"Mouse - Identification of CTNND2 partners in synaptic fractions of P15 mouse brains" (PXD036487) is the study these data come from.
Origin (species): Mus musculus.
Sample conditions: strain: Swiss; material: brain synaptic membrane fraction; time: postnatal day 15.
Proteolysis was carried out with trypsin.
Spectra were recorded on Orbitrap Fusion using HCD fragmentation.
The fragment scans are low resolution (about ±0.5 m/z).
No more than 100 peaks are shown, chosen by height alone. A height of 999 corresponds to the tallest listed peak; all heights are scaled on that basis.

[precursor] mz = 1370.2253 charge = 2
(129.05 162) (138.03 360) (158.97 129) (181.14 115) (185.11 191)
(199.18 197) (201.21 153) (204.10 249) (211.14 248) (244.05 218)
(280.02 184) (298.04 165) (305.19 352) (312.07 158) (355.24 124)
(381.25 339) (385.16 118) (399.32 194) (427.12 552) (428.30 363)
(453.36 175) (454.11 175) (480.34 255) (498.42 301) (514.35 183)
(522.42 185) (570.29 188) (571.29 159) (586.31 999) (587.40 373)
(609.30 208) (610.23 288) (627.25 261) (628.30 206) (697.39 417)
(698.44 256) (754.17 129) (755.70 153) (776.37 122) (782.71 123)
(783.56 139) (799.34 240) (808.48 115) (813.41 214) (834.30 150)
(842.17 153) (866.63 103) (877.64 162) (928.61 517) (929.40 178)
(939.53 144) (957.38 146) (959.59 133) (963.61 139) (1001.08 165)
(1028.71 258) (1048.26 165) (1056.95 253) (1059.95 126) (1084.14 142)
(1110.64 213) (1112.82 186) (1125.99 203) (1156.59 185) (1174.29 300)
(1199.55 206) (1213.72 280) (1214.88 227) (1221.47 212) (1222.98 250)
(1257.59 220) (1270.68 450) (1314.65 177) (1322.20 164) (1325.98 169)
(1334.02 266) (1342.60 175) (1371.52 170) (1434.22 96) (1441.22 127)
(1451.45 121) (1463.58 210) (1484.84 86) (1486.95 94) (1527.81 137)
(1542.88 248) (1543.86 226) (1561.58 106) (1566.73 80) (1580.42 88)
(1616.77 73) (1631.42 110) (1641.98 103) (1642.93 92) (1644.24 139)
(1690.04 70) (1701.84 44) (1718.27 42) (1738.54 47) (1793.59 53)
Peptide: LSPTVEPSSTVVSLEWVDVQPAIGTK (high)
PTMs: none; Mass error: -0.6 ppm; Share of listed intensity explained: 31%; Bond coverage: 12 of 25; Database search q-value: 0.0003
Fragment annotation: 201.21 [b2], 305.19 [y3], 381.25 [b4-H2O], 399.32 [b4], 480.34 [b5-H2O], 498.42 [b5], 586.31 [y6], 587.40 [y6 13C], 609.30 [b6-H2O], 627.25 [b6], 697.39 [y7-NH3], 783.56 [a8], 813.41 [y8], 928.61 [y9], 1213.72 [y11], 1214.88 [y11 13C], 1342.60 [y12], 1542.88 [y14], 1543.86 [y14 13C], 1641.98 [y15], 1642.93 [y15 13C]